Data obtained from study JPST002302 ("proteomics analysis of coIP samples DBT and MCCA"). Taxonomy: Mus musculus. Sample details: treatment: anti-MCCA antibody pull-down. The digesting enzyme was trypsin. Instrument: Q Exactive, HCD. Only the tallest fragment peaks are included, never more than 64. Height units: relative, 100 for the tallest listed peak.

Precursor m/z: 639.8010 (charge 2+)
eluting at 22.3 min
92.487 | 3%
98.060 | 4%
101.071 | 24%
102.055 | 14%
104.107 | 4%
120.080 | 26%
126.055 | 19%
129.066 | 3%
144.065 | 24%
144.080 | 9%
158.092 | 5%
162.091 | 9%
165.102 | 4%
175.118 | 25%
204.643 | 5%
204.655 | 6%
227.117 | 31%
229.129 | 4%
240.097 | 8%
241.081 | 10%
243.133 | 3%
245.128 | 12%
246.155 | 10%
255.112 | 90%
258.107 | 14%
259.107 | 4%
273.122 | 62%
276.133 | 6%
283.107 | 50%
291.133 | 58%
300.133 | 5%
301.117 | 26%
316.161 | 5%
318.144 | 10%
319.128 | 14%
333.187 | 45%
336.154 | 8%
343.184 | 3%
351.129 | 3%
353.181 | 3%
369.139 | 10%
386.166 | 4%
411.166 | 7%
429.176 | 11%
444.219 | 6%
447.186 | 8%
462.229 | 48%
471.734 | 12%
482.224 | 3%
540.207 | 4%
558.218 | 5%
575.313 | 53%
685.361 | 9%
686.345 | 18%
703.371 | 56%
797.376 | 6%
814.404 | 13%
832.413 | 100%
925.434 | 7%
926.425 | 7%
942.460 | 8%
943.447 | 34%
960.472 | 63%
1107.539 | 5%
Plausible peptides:
1. [+42.0106]-EFQEQLESAR (prob. 85%)
2. other (prob. 15%)
Mods: acetylation on the N-terminus
Precursor mass error: -1.1 ppm
Matched intensity: 66%
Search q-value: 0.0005
Measured neutral mass: 1277.587 Da
What each peak is: imm Q (101.071) | imm E (102.055) | imm F (120.080) | a1 (144.065) | y1-NH3 (158.092) | y1 (175.118) | y2-NH3 (229.129) | int. QE-H2O (240.097) | int. LE (243.133) | y2 (246.155) | int. QE (258.107) | int. FQ (276.133) | a2 (291.133) | b2-H2O (301.117) | y3-NH3 (316.161) | b2 (319.128) | y3 (333.187) | y6-H2O²⁺ (343.184) | int. QEQ (386.166) | b3-H2O (429.176) | y4-H2O (444.219) | b3 (447.186) | y4 (462.229) | y8-H2O²⁺ (471.734) | b4-H2O (558.218) | y5 (575.313) | y6-H2O (685.361) | y6-NH3 (686.345) | y6 (703.371) | y7-H2O (814.404) | y7 (832.413) | y8-H2O (942.460) | y8-NH3 (943.447) | y8 (960.472) | y9 (1107.539)